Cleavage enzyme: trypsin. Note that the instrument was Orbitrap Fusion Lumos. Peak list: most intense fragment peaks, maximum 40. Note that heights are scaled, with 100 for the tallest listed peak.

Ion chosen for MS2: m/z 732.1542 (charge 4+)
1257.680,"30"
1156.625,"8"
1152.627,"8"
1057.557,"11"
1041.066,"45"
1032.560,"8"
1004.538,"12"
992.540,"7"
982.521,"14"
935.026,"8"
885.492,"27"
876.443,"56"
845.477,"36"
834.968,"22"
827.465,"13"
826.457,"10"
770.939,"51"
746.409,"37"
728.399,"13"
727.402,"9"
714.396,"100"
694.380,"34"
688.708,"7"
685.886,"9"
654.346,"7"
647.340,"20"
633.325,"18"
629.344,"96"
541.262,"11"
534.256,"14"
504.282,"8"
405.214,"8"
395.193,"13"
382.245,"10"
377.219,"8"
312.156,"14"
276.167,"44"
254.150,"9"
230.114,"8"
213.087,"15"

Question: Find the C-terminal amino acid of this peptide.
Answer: The residue is arginine (R).

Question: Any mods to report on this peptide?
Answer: None.

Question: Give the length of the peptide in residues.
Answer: It contains 28 residues.

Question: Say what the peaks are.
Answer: 213.087 -> int(PD), 230.114 -> int(TQ), 254.150 -> int(PGV), 276.167 -> y2, 312.156 -> int(VPD), 377.219 -> a4, 382.245 -> int(PGVK), 405.214 -> b4, 504.282 -> y4, 534.256 -> b5, 541.262 -> int(PDVTQ), 629.344 -> y12^2, 647.340 -> b6, 654.346 -> int(PDVTQL), 685.886 -> y13^2, 694.380 -> y20^3, 714.396 -> y14^2, 727.402 -> y21^3, 728.399 -> b7-H2O, 746.409 -> b7, 770.939 -> y15^2, 826.457 -> y16-NH3^2, 827.465 -> b8-H2O, 834.968 -> y16^2, 845.477 -> b8, 876.443 -> y8, 885.492 -> y17^2, 935.026 -> y18^2, 992.540 -> y19^2, 1004.538 -> y9, 1032.560 -> y20-NH3^2, 1041.066 -> y20^2, 1057.557 -> b10, 1152.627 -> b23-NH3^2, 1156.625 -> b11, 1257.680 -> b12

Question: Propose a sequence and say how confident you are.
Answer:
- FTGVEIVVPDVTQLGLPGVKPSSTLDTR: 0.99

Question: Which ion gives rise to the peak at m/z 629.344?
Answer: Assignment for m/z 629.344: y12^2, i.e. the last 12 residues (PGVKPSSTLDTR), charge 2+.

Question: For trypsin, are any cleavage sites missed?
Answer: Zero.